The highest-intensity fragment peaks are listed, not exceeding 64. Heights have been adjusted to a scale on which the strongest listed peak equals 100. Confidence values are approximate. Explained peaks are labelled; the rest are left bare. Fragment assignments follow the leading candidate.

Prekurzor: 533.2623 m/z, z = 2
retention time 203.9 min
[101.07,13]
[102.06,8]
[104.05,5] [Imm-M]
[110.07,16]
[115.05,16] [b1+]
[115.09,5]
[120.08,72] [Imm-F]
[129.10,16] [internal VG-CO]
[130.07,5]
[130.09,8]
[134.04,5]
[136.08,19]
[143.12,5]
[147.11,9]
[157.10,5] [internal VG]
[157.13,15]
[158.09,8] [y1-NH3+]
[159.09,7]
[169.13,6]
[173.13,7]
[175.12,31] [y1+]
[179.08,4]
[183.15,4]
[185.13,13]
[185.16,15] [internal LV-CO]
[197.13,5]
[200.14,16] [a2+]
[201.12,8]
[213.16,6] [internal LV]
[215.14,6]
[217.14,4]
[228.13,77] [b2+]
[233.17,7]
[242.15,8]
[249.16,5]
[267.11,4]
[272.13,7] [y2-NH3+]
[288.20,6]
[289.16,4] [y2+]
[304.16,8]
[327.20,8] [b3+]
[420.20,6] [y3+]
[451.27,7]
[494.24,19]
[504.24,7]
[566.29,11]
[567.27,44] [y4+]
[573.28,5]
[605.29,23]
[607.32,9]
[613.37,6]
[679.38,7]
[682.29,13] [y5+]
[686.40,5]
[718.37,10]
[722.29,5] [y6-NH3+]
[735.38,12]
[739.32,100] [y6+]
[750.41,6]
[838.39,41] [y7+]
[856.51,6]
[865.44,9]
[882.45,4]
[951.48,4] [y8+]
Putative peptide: [Carbamyl]-ALVGDFMNR (99%)
Modifications: carbamylation on the N-terminus
Molecular formula: C45H72N14O14S
Calculated monoisotopic mass: 1064.5073 Da
Share of listed intensity explained: 58%

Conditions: The biological material was derived from Homo sapiens. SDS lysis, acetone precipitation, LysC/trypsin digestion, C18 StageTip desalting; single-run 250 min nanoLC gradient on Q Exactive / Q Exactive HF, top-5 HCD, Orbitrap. Conditions of this sample: material: cell line; strain: KURAMOCHI. Proteolysis was carried out with trypsin. How were the ions fragmented? By HCD.